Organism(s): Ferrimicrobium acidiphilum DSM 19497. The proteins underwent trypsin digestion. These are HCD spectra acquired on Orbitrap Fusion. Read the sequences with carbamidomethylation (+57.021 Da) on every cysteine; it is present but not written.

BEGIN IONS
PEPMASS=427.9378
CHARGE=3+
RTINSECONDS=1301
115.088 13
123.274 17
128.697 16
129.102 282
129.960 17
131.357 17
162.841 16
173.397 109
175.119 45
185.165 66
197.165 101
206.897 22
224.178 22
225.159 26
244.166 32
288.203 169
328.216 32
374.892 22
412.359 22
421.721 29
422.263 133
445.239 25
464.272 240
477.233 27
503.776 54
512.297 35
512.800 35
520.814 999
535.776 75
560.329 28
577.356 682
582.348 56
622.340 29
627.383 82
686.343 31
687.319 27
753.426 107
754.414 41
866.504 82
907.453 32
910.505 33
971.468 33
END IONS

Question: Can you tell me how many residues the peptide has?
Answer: 11 residues in total.

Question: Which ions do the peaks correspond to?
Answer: y1+ = 175.119, b2-H2O+ = 224.178, b2-NH3+ = 225.159, y2+ = 288.203, b6++ = 328.216, precursor-NH3+++ = 422.263, y8++ = 464.272, y9-NH3++ = 512.297, y9-NH3++ 13C = 512.800, y9++ = 520.814, y10++ = 577.356, y5+ = 627.383, y8-NH3+ = 910.505

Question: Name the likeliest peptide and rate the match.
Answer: KIIGSRPIQ[+0.9840]LR 98%